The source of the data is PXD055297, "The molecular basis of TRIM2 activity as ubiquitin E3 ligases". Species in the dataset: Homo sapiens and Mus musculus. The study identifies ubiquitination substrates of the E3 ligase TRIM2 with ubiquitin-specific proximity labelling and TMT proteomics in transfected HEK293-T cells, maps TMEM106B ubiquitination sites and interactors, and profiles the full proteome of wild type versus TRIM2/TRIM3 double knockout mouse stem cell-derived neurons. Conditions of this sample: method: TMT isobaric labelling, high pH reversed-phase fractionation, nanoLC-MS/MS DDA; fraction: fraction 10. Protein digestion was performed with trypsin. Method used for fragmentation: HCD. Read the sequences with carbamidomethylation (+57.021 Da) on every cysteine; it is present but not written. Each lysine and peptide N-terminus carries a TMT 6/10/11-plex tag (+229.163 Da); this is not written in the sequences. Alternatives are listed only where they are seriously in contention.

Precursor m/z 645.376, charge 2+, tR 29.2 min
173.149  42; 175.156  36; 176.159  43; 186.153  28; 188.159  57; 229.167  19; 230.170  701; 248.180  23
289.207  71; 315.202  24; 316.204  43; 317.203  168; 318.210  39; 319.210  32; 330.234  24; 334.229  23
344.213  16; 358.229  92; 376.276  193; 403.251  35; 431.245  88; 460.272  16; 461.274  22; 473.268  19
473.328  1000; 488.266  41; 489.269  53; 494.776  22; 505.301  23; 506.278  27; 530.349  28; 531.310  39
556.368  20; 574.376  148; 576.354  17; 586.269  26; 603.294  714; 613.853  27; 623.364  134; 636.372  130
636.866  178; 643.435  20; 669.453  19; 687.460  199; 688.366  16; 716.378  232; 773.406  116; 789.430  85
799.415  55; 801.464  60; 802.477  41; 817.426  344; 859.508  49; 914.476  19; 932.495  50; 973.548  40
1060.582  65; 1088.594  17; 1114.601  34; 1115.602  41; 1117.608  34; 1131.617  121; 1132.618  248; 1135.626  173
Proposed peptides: {"SNGDLTPK": "secure"}
PTMs: only the fixed ones; Elemental formula: C50[13C]8H98N12[15N]2O18; Calculated mass: 1288.7393 Da; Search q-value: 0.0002; From protein: MARCKS-related protein (Marcksl1, P28667); Measured neutral mass: 1288.737 Da; Residues the ladder does not order: none
Matched peaks: 473.328 y2+, 603.294 b4+, 230.170 tag ion, 817.426 b6+, 716.378 b5+, 687.460 y4+, 376.276 y1+, 636.866 p-NH3++, 317.203 b1+, 574.376 y3+, 636.372 p-H2O++, 431.245 b2+, 789.430 a6+, 289.207 a1+, 799.415 b6-H2O+, 859.508 y6+, 488.266 b3+, 973.548 y7+, 403.251 a2+, 586.269 b4-NH3+, 556.368 y3-H2O+, 669.453 y4-H2O+, 914.476 b7+, 460.272 a3+